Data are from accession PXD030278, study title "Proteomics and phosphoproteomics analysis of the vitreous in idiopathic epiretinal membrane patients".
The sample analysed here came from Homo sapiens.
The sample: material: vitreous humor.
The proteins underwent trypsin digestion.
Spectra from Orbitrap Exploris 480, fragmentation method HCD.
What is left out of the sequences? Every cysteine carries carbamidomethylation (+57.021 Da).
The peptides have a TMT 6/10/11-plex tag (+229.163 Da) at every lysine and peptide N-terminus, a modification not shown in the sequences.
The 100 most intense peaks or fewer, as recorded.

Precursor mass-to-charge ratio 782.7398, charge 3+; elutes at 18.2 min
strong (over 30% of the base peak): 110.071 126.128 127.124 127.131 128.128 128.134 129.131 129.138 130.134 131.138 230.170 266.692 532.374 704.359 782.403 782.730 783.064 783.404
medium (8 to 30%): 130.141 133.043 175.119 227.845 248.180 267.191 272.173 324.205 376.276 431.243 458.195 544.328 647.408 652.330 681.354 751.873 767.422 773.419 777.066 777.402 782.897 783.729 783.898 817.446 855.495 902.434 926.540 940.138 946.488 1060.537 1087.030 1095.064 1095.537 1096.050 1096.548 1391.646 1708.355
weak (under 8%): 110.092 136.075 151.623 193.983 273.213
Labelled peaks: 128.134 (reporter), 126.128 (reporter), 230.170 (whole tag), 129.138 (reporter), 127.124 (reporter), 130.134 (reporter), 131.138 (reporter), 129.131 (reporter), 128.128 (reporter), 127.131 (reporter), 266.692 (y2^2), 532.374 (y2), 704.359 (b4), 110.071 (imm. H), 175.119 (y1), 130.141 (reporter), 777.066 (prec-NH3^3), 777.402 (prec-NH3^3 13C), 926.540 (y6), 544.328 (b3), 946.488 (b6), 133.043 (imm. C(cam)), 817.446 (b5), 431.243 (b2), 1060.537 (b7), 267.191 (y2^2 13C), 855.495 (y5), 647.408 (y3), 324.205 (y3^2)
Best candidate: NSLCIENSCIAAHDKR
Confidence: confident
Close rivals: nothing close
Molecular formula: C91[13C]8H166N28[15N]2O31S2
Calculated monoisotopic mass: 2345.1986 Da
Error: -0.4 ppm
Protein's organism: Homo sapiens
Measured neutral mass: 2345.198 Da
Residues the ladder does not order: N1-S2, S8-I10, A12-H13